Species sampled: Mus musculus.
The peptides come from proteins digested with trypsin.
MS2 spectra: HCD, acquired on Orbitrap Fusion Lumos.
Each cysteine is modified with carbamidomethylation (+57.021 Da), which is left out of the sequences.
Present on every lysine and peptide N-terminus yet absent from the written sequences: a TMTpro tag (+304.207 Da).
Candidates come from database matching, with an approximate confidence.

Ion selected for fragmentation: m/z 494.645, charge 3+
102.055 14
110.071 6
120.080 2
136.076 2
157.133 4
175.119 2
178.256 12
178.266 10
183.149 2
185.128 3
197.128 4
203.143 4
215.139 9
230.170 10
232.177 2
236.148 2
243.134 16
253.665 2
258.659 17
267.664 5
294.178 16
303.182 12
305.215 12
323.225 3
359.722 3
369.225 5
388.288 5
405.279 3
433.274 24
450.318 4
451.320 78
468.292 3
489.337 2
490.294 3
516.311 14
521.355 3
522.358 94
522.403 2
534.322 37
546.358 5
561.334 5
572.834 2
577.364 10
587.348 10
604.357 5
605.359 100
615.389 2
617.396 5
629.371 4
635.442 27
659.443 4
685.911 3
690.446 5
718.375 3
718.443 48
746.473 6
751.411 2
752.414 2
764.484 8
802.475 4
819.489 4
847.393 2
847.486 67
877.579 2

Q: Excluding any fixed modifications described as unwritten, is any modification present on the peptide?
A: No modifications to list.

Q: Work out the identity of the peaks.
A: 102.055: immonium E; 157.133: int. AL-CO; 185.128: int. AL; 215.139: int. LE-CO; 243.134: int. LE; 305.215: intact tag; 405.279: a1; 433.274: b1; 451.320: y1; 516.311: b2-H2O; 522.358: y2; 534.322: b2; 577.364: a3; 587.348: b3-H2O; 605.359: b3; 635.442: y3; 690.446: a4; 718.443: b4; 746.473: y4-H2O; 764.484: y4; 819.489: a5; 847.486: b5

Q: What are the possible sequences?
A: QTALELAK, probability 0.99